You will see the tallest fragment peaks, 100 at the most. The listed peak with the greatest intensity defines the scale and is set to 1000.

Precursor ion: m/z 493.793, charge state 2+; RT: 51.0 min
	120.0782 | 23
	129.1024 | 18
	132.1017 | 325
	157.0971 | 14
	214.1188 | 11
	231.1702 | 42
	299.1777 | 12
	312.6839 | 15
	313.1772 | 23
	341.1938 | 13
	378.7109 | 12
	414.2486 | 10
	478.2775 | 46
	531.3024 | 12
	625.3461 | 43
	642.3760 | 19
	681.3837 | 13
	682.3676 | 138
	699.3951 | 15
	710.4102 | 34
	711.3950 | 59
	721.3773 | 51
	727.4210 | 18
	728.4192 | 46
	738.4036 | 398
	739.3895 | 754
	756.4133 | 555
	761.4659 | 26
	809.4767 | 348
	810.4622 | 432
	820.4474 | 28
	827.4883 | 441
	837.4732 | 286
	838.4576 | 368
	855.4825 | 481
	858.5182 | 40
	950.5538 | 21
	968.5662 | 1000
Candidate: QPRIFGGVL
Certainty: confident, 99%
Competing matches: none close
PTMs: none; Chemical formula: C46H75N13O11; Theoretical neutral mass: 985.5709 Da; Bond coverage: 6 of 8; Taxon: Homo sapiens; Precursor neutral mass: 985.571 Da
Peak assignments: 120.0782 Imm-F, 129.1024 internal GV-CO, 132.1017 y1, 157.0971 internal GV, 214.1188 internal GGV, 231.1702 y2, 312.6839 b5-H2O++, 313.1772 b5-NH3++, 341.1938 b6-H2O++, 378.7109 b7++, 478.2775 b4-NH3, 625.3461 b5-NH3, 642.3760 b5, 681.3837 b6-H2O, 682.3676 b6-NH3, 699.3951 b6, 728.4192 a7, 738.4036 b7-H2O, 739.3895 b7-NH3, 756.4133 b7, 761.4659 y7, 827.4883 a8, 837.4732 b8-H2O, 838.4576 b8-NH3, 855.4825 b8, 858.5182 y8

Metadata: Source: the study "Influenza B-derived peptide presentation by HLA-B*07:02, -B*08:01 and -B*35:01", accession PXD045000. The origin of the sample is Homo sapiens. Experimental condition: strain: C1R.B*07:02; material: B-lymphoblastoid cells; genotype: transfected with HLA-B*07:02; treatment: uninfected; extract: HLA class I peptides immunopurified with W6/32 antibody; fraction: pool 6. Data were acquired on peptides that had not been treated with a protease. For these measurements the instrument was Q Exactive.